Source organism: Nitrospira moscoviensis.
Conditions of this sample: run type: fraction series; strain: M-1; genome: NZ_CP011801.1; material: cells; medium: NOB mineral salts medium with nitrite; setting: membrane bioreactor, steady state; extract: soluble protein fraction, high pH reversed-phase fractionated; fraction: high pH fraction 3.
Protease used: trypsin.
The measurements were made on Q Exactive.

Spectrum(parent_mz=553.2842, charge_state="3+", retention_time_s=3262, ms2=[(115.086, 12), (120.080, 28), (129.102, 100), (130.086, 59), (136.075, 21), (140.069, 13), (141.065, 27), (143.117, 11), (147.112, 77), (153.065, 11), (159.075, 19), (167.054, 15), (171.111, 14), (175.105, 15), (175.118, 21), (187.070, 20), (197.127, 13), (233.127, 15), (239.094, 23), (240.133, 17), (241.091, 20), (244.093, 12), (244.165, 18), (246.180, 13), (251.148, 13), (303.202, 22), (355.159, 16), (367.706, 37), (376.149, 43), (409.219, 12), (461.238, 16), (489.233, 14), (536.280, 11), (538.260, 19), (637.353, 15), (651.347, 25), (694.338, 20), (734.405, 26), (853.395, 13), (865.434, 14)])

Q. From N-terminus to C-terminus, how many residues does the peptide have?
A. Peptide length = 15 residues.

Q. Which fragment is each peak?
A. 147.11 (y1 +K); 246.18 (y2 +V); 637.35 (y5 +YDL); 734.41 (y6 +P); 367.71 (y6²⁺); 187.07 (b2 +AD); 536.28 (b5 +VIH); 853.40 (b8 +STE); 129.10 (y1-H2O); 130.09 (y1-NH3); 159.08 (a2); 376.15 (int(PYD)); 489.23 (int(PYDL)); 136.08 (Imm-Y)

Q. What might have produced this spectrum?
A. ADVIHSTEAPYDLVK
Estimated probability: 99%

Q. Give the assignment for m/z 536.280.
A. That's b5 at m/z 536.280, in other words the first 5 residues (ADVIH), charge 1+.

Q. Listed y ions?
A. y1, y2, y5 and y6.

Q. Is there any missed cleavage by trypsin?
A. It has none.

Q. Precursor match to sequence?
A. Against the calculated m/z of 553.2859, the error is -3.1 ppm.